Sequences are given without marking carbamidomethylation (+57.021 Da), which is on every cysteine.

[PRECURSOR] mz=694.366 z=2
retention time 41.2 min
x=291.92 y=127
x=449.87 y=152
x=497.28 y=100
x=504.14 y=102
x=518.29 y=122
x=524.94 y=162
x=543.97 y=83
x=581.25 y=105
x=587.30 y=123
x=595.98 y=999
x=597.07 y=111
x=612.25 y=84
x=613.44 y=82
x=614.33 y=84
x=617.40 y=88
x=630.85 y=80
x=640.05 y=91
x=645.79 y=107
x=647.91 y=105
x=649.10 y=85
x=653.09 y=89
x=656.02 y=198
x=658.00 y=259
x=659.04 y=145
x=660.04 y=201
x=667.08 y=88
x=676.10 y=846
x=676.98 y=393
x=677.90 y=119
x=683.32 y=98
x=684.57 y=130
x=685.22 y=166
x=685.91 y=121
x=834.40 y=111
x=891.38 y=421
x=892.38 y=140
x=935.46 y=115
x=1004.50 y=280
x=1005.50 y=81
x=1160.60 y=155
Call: VQGVIGPCTSLEK
Estimated probability: 0.90
Mods: only the fixed ones; Calculated mass: 1386.7177 Da; Explained intensity: 20%; Backbone bonds with an ion: 4 of 12; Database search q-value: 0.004; Neutral mass: 1386.717 Da
Peak labels: b5 497.28, precursor-H2O²⁺ 685.22, y7 834.40, y8 891.38, y8 iso1 892.38, y9 1004.50, y9 iso1 1005.50, y11 1160.60

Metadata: Proteins were subjected to digestion with trypsin. Ions fragmented via CID. Expect fragment mass errors of up to 0.5 m/z.